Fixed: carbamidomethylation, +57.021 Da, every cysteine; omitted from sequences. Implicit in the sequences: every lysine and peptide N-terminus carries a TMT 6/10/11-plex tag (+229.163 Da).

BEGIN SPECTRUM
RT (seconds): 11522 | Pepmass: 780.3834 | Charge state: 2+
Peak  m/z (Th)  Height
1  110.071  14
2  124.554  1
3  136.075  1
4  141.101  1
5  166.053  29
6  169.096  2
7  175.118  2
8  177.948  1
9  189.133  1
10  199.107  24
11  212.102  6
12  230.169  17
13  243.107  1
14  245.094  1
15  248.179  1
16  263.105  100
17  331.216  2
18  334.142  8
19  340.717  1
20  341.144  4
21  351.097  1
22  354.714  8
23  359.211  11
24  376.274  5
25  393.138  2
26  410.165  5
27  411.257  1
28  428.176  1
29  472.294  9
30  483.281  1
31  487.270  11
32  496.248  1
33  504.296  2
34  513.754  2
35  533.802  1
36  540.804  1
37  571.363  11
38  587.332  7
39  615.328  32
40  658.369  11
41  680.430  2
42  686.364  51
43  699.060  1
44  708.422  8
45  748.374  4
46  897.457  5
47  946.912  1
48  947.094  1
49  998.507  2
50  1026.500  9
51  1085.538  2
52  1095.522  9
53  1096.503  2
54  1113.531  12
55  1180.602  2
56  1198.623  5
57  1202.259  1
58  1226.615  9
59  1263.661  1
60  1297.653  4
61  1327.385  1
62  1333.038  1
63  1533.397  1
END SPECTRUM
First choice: EQQAPNESLAPM(ox), probability 95%
PTMs: oxidation on M12
Monoisotopic mass: 1558.7500 Da
Share of listed intensity explained: 78%
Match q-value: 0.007
Species: Chlamydomonas reinhardtii
Measured neutral mass: 1558.752 Da
Order not fixed by the main ion series: P5-N6
Explained peaks: y2 at 263.105, b4 at 686.364, b3 at 615.328, y1 at 166.053, y2-CH4SO at 199.107, whole tag at 230.169, b8 at 1113.531, b2 at 487.270, a4 at 658.369, b1 at 359.211, b7 at 1026.500, b8-H2O at 1095.522, b9 at 1226.615, y3 at 334.142, a3 at 587.332, internal-PN at 212.102, b6 at 897.457, a9 at 1198.623, internal-PNE at 341.144, b10 at 1297.653, internal-AP at 169.096, a1 at 331.216, a8 at 1085.538, a7 at 998.507, b8-NH3 at 1096.503, internal-AP-CO at 141.101, internal-PNES at 428.176, y2-H2O at 245.094

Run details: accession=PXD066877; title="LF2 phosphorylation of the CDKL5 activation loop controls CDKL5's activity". The material is from Chlamydomonas reinhardtii. Cleavage enzyme: trypsin. Fragmentation type: HCD.